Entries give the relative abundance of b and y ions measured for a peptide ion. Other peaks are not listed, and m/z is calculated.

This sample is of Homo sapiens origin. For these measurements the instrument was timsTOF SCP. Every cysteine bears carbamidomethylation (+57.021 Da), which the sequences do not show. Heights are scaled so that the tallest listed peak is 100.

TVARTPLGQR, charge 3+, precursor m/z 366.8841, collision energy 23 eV
(265.158 35) = b(5)^2 / (285.672 69) = y(5)^2 / (360.199 53) = y(3) / (414.246 39) = y(7)^2 / (428.262 23) = b(4)
(449.764 100) = y(8)^2 / (473.283 67) = y(4) / (499.299 67) = y(9)^2 / (529.309 35) = b(5) / (570.336 71) = y(5)
(626.362 35) = b(6) / (671.383 30) = y(6)

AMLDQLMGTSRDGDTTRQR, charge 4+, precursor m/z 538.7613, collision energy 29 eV
(203.085 28) = b(2) / (303.178 16) = y(2) / (316.169 49) = b(3) / (331.191 78) = y(5)^2 / (388.704 14) = y(6)^2
(417.215 100) = y(7)^2 / (459.279 13) = y(3) / (552.779 65) = y(9)^2 / (559.254 42) = b(5) / (596.295 17) = y(10)^2
(661.374 22) = y(5) / (675.329 35) = y(12)^2 / (688.818 39) = b(13)^2 / (740.850 97) = y(13)^2 / (797.392 38) = y(14)^2
(833.422 14) = y(7) / (861.421 41) = y(15)^2 / (948.449 18) = y(8)

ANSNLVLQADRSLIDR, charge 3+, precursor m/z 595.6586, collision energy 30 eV
(273.119 23) = b(3) / (290.146 13) = y(2) / (380.227 34) = y(6)^2 / (403.230 11) = y(3) / (437.741 25) = y(7)^2
(473.259 23) = y(8)^2 / (500.246 6) = b(5) / (516.314 3) = y(4) / (537.289 49) = y(9)^2 / (593.831 100) = y(10)^2
(603.346 24) = y(5) / (643.365 62) = y(11)^2 / (699.907 44) = y(12)^2 / (748.415 13) = b(14)^2 / (756.928 18) = y(13)^2
(759.447 15) = y(6) / (800.444 55) = y(14)^2 / (840.457 16) = b(8) / (857.466 26) = y(15)^2

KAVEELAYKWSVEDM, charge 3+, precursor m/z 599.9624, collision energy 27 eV
(265.085 100) = y(2) / (394.128 41) = y(3) / (516.790 80) = b(9)^2 / (557.293 32) = b(5) / (580.228 28) = y(5)
(670.377 91) = b(6) / (702.880 62) = b(12)^2 / (741.414 71) = b(7) / (766.308 75) = y(6) / (767.401 93) = b(13)^2
(824.914 64) = b(14)^2 / (894.403 13) = y(7) / (904.477 88) = b(8)

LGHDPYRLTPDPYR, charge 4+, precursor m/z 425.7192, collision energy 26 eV
(308.172 46) = b(3) / (338.182 41) = y(2) / (423.199 4) = b(4) / (435.235 100) = y(3) / (476.754 27) = b(8)^2
(509.277 31) = y(8)^2 / (520.251 6) = b(5) / (527.277 31) = b(9)^2 / (550.262 21) = y(4) / (575.804 39) = b(10)^2
(590.809 21) = y(9)^2 / (647.315 14) = y(5)